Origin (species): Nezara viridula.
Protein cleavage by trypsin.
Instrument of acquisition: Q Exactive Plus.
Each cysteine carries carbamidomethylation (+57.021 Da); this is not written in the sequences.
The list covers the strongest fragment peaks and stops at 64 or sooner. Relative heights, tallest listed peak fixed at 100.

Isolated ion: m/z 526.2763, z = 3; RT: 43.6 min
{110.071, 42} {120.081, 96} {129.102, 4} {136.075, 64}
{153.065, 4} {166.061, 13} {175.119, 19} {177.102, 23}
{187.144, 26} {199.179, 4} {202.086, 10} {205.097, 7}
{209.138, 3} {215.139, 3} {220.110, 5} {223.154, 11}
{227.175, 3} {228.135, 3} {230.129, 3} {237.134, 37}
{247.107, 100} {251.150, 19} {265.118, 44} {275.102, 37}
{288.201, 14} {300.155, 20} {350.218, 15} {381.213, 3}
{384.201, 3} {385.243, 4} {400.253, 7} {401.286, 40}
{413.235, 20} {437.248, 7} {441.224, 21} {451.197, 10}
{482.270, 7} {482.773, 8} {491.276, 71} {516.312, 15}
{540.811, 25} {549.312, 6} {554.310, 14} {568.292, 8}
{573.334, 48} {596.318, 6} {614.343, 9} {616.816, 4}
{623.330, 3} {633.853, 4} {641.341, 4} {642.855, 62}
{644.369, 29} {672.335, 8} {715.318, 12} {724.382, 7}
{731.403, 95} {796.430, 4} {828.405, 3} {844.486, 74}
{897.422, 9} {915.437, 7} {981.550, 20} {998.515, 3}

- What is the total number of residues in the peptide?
  Residues: 14.

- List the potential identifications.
  1. EYGFVHLSAGDLLR 0.99

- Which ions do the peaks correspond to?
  {"imm(H)": 110.07, "imm(F)": 120.08, "imm(Y)": 136.08, "y_1": 175.12, "int. GF-CO": 177.10, "int. LL-CO": 199.18, "int. GF": 205.10, "int. VH-CO": 209.14, "int. HL-CO": 223.15, "int. LL": 227.18, "int. VH": 237.13, "int. HL": 251.15, "a_2": 265.12, "b_2-H2O": 275.10, "y_2": 288.20, "int. VHL": 350.22, "int. FVH": 384.20, "y_3": 401.29, "int. VHLS": 437.25, "int. GFVH": 441.22, "y_9-H2O 2+": 482.27, "y_9-H2O 2+ isotope": 482.77, "y_9 2+": 491.28, "y_4": 516.31, "y_10 2+": 540.81, "y_5": 573.33, "y_11 2+": 614.34, "y_12-H2O 2+": 633.85, "y_12 2+": 642.86, "y_6": 644.37, "b_6-H2O": 715.32, "y_13 2+": 724.38, "y_7": 731.40, "b_7-H2O": 828.41, "y_8": 844.49, "b_8-H2O": 915.44, "y_9": 981.55}

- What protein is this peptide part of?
  UMP-CMP kinase (NEZAVI_LOCUS14224, A0A9P0HRT0), residues 30 to 43.